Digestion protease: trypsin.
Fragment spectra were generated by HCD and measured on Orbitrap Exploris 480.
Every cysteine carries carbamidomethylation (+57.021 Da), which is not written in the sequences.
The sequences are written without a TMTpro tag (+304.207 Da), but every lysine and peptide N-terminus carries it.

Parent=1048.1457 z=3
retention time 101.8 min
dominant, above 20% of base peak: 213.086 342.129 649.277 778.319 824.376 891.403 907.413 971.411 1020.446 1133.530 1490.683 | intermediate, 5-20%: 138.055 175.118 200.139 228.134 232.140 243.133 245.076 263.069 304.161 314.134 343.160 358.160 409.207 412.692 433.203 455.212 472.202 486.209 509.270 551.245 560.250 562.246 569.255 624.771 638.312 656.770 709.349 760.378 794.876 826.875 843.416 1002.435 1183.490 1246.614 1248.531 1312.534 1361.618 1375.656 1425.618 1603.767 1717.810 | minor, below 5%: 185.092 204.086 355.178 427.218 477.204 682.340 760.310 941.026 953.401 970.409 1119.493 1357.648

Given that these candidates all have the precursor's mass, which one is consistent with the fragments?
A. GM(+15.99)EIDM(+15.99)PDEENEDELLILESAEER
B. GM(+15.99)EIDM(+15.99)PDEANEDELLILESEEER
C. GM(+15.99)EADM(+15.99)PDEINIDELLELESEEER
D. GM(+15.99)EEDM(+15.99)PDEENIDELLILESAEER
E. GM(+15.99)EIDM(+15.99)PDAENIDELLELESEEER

C; GM(+15.99)EADM(+15.99)PDEINIDELLELESEEER. Count the b and y ions that match: 5 for A, 12 for B, 22 for C, 5 for D and 17 for E.

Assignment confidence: firm
Explained peaks:
175.118: y1
304.161: y2
433.203: y3
562.246: y4
649.277: y5
778.319: y6
891.403: y7
1020.446: y8
1133.530: y9
1246.614: y10
1375.656: y11
1490.683: y12
1603.767: y13
1717.810: y14
509.270: b2
638.312: b3
709.349: b4
824.376: b5
971.411: b6
1183.490: b8
1312.534: b9
1425.618: b10
760.310: y6-H2O
1002.435: y8-H2O
1357.648: y11-H2O
760.378: b5-CH4SO
907.413: b6-CH4SO
953.401: b6-H2O
1119.493: b8-CH4SO
1248.531: b9-CH4SO
1361.618: b10-CH4SO
185.092: int. PD-CO
200.139: int. IN-CO
213.086: int. PD
228.134: int. IN
243.133: int. EI
245.076: int. DE
263.069: int. DM(+15.99)
342.129: int. PDE
343.160: int. NID
358.160: int. DEI
455.212: int. PDEI
472.202: int. DEIN
569.255: int. PDEIN
682.340: int. PDEINI